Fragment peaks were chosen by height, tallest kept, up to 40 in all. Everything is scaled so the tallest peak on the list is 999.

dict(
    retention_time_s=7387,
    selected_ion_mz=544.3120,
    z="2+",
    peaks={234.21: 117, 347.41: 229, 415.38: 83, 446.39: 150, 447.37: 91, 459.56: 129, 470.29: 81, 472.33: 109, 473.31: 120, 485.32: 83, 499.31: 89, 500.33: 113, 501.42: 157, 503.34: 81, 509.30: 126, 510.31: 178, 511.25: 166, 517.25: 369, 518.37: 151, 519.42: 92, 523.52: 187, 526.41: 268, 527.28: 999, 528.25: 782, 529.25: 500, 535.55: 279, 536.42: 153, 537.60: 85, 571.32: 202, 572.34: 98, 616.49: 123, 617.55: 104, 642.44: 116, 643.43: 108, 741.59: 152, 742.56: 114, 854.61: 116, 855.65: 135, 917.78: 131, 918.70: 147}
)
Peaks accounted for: none made
Rank 1: no reliable match
Neutral mass: 1086.609 Da

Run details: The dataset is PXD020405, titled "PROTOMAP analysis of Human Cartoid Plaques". This sample is of Homo sapiens origin. Sample details: material: carotid atherosclerotic plaque tissue; clinical group: carotid atherosclerosis; method: SDS-PAGE in-gel tryptic digest, label-free LC-MS/MS; fraction: gel band 11. Enzyme used for proteolysis: trypsin. Peptides were fragmented with CID. Fragment masses are of low resolution, good to about 0.5 m/z.